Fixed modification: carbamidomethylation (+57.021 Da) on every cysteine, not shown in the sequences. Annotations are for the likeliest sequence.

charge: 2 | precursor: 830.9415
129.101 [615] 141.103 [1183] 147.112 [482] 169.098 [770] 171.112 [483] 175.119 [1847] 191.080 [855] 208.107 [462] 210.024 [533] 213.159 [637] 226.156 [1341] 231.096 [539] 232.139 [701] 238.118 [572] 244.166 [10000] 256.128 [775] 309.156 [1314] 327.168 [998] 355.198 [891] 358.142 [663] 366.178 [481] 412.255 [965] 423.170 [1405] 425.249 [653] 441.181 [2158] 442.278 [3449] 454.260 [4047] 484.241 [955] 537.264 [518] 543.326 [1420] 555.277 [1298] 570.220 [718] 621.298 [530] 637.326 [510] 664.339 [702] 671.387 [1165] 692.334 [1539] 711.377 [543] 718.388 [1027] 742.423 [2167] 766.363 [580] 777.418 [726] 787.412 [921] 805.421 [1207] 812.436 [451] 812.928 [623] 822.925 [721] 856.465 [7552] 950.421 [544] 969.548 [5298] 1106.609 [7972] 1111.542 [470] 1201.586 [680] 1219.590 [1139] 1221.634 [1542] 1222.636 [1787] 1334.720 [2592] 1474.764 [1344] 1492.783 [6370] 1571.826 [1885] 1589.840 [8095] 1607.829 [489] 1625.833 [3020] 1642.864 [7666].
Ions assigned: 1589.840 (y15); 1106.609 (y10); 856.465 (y8); 1492.783 (y14); 969.548 (y9); 442.278 (y4); 1334.720 (y12); 742.423 (y7); 1571.826 (y15-H2O); 175.119 (y1); 1222.636 (y11 M+1); 1221.634 (y11); 692.334 (b7); 543.326 (y5); 1474.764 (y14-H2O); 309.156 (b4-H2O); 555.277 (b6); 805.421 (b8); 141.103 (a2); 671.387 (y6); 718.388 (y13^2); 327.168 (b4); 484.241 (internal PGTID); 787.412 (b8-H2O); 256.128 (internal PGT); 169.098 (b2); 664.339 (a7); 232.139 (y2); 1201.586 (b12-H2O); 425.249 (y4-NH3); 238.118 (internal PGT-H2O); 621.298 (internal PGTIDH); 537.264 (b6-H2O); 171.112 (internal LG); 366.178 (internal IDH); 208.107 (b3-H2O)
Peptide: APGTIDHLNAQTPLGR (0.99)
Modifications: none
Elemental formula: C71H117N23O23
Bond coverage: 14 of 15
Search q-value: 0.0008
Protein match: 2,5-dichloro-2,5-cyclohexadiene-1,4-diol dehydrogenase (linC3, A0ABY3Z486)
Protein positions: 233-248
Organism: Streptomyces rimosus
Neutral mass: 1659.868 Da
Residues whose order the peaks leave open: P13-L14

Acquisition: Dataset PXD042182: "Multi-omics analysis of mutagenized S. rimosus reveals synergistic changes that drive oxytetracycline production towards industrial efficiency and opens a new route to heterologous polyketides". Species of origin: Streptomyces rimosus subsp. rimosus. Sample conditions: material: cells. Proteins were proteolysed with trypsin. Recorded on Q Exactive HF. Note that fragments of known charge are reported as if singly charged.